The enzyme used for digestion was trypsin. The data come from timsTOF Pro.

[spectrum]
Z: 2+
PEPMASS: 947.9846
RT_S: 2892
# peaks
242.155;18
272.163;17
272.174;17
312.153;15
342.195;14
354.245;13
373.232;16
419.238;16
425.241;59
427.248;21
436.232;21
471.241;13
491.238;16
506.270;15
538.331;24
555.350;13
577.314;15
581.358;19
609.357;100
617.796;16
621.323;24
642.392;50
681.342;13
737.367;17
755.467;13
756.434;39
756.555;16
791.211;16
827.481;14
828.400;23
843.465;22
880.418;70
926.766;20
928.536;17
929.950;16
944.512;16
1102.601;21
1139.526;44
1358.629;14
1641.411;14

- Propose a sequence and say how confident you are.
  DPVLLAFSTASSEAAYPR (0.95)

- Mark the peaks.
  609.357 is b6, 880.418 is y8, 425.241 is b4, 1139.526 is y11, 756.434 is b7, 538.331 is b5, 843.465 is b8, 272.174 is y2, 944.512 is b9, 506.270 is y4, 577.314 is y5, 312.153 is b3

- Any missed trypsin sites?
  No site was missed.

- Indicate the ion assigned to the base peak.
  The peak at m/z 609.357 is assigned to b6, which represents the first 6 residues (DPVLLA), charge 1+.

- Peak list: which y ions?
  y2, y4, y5, y8 and y11.